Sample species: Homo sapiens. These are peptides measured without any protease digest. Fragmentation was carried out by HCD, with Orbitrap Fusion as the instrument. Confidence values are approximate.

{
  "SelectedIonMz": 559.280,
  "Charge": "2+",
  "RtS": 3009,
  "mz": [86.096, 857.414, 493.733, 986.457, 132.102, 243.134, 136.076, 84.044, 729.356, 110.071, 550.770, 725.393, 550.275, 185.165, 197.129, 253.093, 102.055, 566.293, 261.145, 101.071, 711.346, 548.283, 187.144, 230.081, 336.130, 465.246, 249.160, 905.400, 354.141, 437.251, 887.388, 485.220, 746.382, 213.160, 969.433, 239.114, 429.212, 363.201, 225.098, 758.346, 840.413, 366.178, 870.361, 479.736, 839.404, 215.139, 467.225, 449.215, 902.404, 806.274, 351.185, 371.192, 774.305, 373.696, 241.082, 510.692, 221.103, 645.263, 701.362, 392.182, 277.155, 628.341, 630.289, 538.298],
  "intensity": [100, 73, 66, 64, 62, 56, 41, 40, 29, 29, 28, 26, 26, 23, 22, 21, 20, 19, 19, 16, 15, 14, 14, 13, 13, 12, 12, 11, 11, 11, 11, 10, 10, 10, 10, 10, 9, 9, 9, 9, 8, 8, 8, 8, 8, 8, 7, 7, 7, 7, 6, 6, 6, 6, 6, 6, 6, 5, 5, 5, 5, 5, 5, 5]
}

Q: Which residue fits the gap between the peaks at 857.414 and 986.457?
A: The gap comes to 129.043. The residue that fits is glutamate (E), residue mass 129.043.

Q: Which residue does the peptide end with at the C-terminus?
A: L/I (leucine or isoleucine).

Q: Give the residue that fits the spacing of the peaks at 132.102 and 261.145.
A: The gap amounts to 129.043; the matching residue is glutamate (E) at residue mass 129.043.

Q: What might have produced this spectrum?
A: VLDHTYQEL - confident, 99%

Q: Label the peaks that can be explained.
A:
ion	m/z
y1	132.102
y2	261.145
y7	905.400
b2	213.160
b4	465.246
b5	566.293
b6	729.356
b7	857.414
b7^2	429.212
b8	986.457
b8^2	493.733
y2-18	243.134
y3-18	371.192
y7-18	887.388
b5-18	548.283
b6-18	711.346
b7-18	839.404
b8-17	969.433
b8-17^2	485.220
a2	185.165
a4	437.251
a5	538.298
a6	701.362
prec-18^2	550.275
prec-17^2	550.770
internal HT-18	221.103
internal DH-28	225.098
internal HT	239.114
internal DH	253.093
internal DHT-18	336.130
internal DHT	354.141
internal LDH	366.178
internal LDHT	467.225
imm E-18	84.044
imm L/I	86.096
imm Q	101.071
imm E	102.055
imm H	110.071
imm Y	136.076

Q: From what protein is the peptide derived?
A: Protein TASOR 2 (TASOR2, Q5VWN6), residues 2268 to 2276.

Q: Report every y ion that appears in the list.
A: y1, y2 and y7.

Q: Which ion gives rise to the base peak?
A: mz=86.096; ion=imm L/I; description=the immonium ion of leucine or isoleucine